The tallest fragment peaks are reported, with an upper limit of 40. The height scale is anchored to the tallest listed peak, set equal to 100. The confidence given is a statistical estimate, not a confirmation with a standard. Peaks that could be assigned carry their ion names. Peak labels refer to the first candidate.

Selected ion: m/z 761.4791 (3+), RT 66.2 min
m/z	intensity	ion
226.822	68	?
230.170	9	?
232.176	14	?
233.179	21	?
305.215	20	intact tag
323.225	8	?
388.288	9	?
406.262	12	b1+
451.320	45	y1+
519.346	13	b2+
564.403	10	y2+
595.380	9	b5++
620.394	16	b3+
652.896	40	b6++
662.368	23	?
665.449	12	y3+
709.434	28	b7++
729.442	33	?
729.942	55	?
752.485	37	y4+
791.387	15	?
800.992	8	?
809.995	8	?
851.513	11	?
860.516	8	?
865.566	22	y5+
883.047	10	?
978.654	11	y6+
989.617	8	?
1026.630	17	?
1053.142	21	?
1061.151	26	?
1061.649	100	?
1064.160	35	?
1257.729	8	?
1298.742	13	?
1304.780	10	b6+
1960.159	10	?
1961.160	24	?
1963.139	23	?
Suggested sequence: [+304.2071]-TLTHK[+304.2071]DILSTIK[+304.2071], 0.99
Modifications: a TMTpro tag on the N-terminus, a TMTpro tag on K5 and a TMTpro tag on K12 | Theoretical neutral mass: 2281.4191 Da | Mass error: -1.6 ppm | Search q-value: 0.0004 | Measured neutral mass: 2281.415 Da

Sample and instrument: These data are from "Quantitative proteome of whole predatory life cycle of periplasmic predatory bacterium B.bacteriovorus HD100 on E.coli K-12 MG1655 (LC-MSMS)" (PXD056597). Species of origin: Bdellovibrio bacteriovorus HD100. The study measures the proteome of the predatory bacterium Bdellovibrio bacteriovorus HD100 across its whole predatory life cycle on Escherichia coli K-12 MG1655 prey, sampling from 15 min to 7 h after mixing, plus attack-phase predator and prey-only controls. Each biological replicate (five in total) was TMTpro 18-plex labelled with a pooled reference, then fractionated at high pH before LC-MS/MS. Conditions of this sample: strain: HD100 and K-12 MG1655; material: cell pellet; genotype: wild type; medium: Ca/HEPES buffer. The enzyme used for digestion was trypsin. Spectra were acquired on Orbitrap Fusion Lumos.